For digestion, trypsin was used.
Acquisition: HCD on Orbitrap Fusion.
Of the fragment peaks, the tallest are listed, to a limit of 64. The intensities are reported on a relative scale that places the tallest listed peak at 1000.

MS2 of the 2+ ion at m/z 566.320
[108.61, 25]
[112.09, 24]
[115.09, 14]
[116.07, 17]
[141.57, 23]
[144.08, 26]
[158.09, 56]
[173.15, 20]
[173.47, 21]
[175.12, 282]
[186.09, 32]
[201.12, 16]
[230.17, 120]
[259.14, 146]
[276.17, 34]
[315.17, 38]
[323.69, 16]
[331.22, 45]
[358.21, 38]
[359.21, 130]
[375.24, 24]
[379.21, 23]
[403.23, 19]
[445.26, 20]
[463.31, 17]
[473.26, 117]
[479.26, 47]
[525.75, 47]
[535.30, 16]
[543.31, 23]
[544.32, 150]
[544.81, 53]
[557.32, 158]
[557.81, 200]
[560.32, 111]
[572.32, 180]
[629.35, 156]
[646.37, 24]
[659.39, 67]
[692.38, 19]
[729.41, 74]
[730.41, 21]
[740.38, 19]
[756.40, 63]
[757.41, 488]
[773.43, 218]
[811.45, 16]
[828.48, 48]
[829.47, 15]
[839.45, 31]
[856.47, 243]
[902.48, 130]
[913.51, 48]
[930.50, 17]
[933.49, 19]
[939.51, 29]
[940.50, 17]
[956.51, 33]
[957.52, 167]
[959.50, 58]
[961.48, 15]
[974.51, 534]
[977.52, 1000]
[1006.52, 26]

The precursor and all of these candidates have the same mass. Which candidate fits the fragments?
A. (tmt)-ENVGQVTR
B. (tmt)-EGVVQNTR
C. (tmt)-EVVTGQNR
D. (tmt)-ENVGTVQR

A, namely (tmt)-ENVGQVTR.

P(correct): 99%
Annotation: [(112.09, "imm. R-17"), (158.09, "y1-17"), (175.12, "y1"), (186.09, "int(GQ)"), (201.12, "int(VT)"), (230.17, "tag ion"), (259.14, "y2-17"), (276.17, "y2"), (331.22, "a1"), (358.21, "y3-17"), (359.21, "b1"), (375.24, "y3"), (445.26, "a2"), (473.26, "b2"), (557.32, "precursor-18(2+)"), (557.81, "precursor-17(2+)"), (560.32, "y5"), (572.32, "b3"), (629.35, "b4"), (659.39, "y6"), (729.41, "a5"), (740.38, "b5-17"), (756.40, "y7-17"), (757.41, "b5"), (773.43, "y7"), (828.48, "a6"), (839.45, "b6-17"), (856.47, "b6"), (939.51, "b7-18"), (940.50, "b7-17"), (957.52, "b7")]